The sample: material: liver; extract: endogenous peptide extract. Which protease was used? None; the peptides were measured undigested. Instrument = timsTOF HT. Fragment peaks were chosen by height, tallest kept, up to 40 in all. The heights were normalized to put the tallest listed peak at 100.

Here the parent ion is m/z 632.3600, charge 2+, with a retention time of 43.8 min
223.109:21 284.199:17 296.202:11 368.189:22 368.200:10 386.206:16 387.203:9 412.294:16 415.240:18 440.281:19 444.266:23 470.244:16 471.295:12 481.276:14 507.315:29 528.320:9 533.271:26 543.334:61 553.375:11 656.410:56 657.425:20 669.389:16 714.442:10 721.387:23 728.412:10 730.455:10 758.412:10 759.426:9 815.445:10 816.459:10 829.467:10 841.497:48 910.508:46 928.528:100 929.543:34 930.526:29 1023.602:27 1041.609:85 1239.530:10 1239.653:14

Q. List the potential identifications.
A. MKIAVIGQSLFG
Reliability: almost certain, 99%
Runners-up: none

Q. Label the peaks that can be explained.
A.
y2 +FG 223.109
y7 721.387
b4 444.266
b5 +V 543.334
b6 +I 656.410
b8 +GQ 841.497
b9 +S 928.528
b10 +L 1041.609
y5-H2O 533.271
b9-H2O 910.508
b10-H2O 1023.602
IAV internal 284.199
IGQS internal 386.206
KIAV internal 412.294

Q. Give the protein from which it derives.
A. Cytosolic 10-formyltetrahydrofolate dehydrogenase (Aldh1l1, Q8R0Y6), residues 1 to 12.

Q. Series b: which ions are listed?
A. b4, b5, b6, b8, b9 and b10.

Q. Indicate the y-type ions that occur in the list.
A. y2 and y7.

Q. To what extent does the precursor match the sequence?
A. theoretical_mz=632.3601; error=-0.2 ppm.